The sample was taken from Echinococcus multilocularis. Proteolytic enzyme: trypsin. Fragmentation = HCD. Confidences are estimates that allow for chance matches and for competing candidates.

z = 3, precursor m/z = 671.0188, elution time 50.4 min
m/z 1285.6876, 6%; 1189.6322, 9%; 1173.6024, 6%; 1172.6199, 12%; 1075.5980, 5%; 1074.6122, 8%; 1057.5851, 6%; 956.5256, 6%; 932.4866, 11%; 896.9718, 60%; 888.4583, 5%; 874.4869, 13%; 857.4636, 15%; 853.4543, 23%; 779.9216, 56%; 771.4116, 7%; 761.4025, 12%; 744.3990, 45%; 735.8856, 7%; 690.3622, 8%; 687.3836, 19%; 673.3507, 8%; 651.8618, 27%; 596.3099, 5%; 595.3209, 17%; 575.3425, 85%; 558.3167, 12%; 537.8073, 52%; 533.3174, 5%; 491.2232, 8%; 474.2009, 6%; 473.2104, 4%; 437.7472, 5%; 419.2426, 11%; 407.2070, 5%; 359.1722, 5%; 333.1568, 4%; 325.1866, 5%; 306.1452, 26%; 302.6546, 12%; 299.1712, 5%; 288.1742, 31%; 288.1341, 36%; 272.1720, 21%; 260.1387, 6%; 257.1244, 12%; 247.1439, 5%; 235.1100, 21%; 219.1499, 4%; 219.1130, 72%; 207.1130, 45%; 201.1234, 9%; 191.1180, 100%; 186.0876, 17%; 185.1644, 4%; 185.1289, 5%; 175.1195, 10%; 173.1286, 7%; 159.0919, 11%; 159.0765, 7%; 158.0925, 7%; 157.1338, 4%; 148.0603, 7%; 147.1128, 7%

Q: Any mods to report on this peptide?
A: No, none.

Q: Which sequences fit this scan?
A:
- FASFANALDTVLADFRPR | secure, 99%

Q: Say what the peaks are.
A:
int(AL-CO)	157.13
y1-NH3	158.09
int(AS)	159.08
int(TV-CO)	173.13
y1	175.12
int(AL)	185.13
int(AN)	186.09
a2	191.12
int(TV)	201.12
int(SF-CO)	207.11
b2	219.11
int(SF)	235.11
int(ANA)	257.12
y2	272.17
b3-H2O	288.13
y4(2+)	288.17
int(NAL)	299.17
b3	306.15
int(FAN)	333.16
y7(2+)	437.75
y9(2+)	537.81
y4-NH3	558.32
y4	575.34
y10(2+)	595.32
y11(2+)	651.86
y12(2+)	687.38
y5	690.36
y13-NH3(2+)	735.89
y13(2+)	744.40
y6	761.40
y14-NH3(2+)	771.41
y14(2+)	779.92
y15(2+)	853.45
y7-NH3	857.46
y7	874.49
y16-NH3(2+)	888.46
y16(2+)	896.97
y17(2+)	932.49
y8-NH3	956.53
y9-NH3	1057.59
y9	1074.61
y10	1189.63
y11-NH3	1285.69

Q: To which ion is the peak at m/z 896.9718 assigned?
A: The annotation at m/z 896.9718 is y16(2+), which stands for the last 16 residues (SFANALDTVLADFRPR), charge 2+.

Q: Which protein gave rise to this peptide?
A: Zinc finger MYM type protein 3 (EmuJ_000173200, A0A087VZQ0), residues 606 to 623.

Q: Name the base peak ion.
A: Assignment for m/z 191.1180: a2, i.e. the first 2 residues (FA), charge 1+, minus CO.